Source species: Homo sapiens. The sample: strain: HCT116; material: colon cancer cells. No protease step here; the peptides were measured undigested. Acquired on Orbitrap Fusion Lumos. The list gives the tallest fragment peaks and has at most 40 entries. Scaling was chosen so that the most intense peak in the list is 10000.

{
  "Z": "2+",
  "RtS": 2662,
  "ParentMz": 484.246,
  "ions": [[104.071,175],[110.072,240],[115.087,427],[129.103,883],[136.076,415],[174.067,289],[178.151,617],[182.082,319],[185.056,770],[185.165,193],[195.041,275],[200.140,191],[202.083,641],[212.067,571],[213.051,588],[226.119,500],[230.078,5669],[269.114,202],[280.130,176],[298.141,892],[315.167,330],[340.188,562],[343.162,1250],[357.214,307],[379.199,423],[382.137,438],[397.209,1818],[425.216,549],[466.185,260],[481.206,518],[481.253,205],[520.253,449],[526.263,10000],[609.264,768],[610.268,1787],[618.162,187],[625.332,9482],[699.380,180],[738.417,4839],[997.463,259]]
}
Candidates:
* DNLVTRSY	firm
Modifications: none; Formula: C41H66N12O15; Calculated mass: 966.4771 Da; Cleavages seen: 6 of 7; Protein's organism: Homo sapiens; Neutral mass: 966.477 Da; Stretches of unproven order: D1-N2
Peak labels:
182.082	y1
269.114	y2
425.216	y3
526.263	y4
625.332	y5
738.417	y6
230.078	b2
343.162	b3
699.380	b6
212.067	b2-H2O
213.051	b2-NH3
202.083	a2
315.167	a3
136.076	immonium Y